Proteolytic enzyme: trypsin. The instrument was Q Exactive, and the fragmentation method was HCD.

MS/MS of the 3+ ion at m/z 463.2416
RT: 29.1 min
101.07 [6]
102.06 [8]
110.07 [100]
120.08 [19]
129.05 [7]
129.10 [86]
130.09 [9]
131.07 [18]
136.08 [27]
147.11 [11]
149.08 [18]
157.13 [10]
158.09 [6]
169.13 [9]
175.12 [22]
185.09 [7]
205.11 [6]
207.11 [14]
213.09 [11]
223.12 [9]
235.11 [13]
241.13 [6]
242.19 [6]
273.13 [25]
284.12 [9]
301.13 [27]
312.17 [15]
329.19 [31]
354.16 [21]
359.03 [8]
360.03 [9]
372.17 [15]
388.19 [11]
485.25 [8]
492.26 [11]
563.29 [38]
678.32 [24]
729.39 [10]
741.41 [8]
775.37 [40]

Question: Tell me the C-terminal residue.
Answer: It is arginine (R).

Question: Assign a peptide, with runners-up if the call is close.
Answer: {"HYALKPDAYPGR": 0.99}

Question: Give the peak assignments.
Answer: immonium H = 110.07 | immonium Y = 136.08 | y1-17 = 158.09 | y1 = 175.12 | int PD-28 = 185.09 | int YA-28 = 207.11 | int PD = 213.09 | int YA = 235.11 | int LK = 242.19 | a2 = 273.13 | int PDA = 284.12 | b2 = 301.13 | y3-17 = 312.17 | y3 = 329.19 | b3-18 = 354.16 | b3 = 372.17 | y7^2 = 388.19 | b4 = 485.25 | y4 = 492.26 | y5 = 563.29 | y6 = 678.32 | y7 = 775.37

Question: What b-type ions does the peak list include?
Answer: b2, b3 and b4.

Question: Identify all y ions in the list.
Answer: y1, y3, y4, y5, y6 and y7.

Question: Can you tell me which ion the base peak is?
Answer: At m/z 110.07 the ion is immonium H, which denotes the immonium ion of histidine.